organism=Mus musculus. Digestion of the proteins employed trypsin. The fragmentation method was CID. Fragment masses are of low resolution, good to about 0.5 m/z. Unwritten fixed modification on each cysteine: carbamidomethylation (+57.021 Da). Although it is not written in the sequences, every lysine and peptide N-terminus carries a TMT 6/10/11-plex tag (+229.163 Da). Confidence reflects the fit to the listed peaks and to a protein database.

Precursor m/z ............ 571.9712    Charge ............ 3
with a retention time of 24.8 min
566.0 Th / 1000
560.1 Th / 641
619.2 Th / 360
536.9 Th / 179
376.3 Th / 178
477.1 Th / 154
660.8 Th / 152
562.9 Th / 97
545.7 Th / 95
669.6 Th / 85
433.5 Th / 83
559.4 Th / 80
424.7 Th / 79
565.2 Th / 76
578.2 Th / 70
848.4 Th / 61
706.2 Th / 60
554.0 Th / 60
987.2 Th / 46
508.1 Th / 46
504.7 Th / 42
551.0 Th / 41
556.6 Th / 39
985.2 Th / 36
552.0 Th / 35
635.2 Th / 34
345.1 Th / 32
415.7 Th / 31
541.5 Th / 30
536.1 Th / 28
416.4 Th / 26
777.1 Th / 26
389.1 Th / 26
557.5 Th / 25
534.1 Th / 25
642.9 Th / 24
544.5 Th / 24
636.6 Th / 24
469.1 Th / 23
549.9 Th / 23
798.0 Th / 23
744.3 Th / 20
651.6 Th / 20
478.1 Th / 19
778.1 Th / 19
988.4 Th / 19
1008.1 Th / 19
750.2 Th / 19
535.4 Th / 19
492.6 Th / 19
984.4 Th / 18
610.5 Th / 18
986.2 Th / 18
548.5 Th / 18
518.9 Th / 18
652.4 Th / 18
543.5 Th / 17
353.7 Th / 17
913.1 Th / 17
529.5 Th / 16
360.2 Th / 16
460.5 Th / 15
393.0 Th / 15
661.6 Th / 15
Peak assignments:
- y1, 376.3
- y2, 477.1
- y3, 578.2
- y5 2+, 433.5
- b5, 777.1
- b5 2+, 389.1
- b6, 848.4
- b9 2+, 619.2
- b10 2+, 669.6
- b10-H2O 2+, 660.8
- b8-H2O 2+ or y3-H2O, 560.1
- precursor-H2O 3+, 566.0
- y2 M+1, 478.1
Matches: {"QQGYAACQTTK": "99%"}
Mods: only the fixed ones | Formula: C67[13C]8H122N18[15N]2O23S | Monoisotopic mass: 1712.8921 Da | Error: -0.2 ppm | Matched intensity: 62% | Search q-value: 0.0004 | From protein: Slit homolog 2 protein (Slit2, Q9R1B9) | Protein positions: 1457-1467 | Organism: Mus musculus | Order taken from the database: Q1-A5, C7-Q8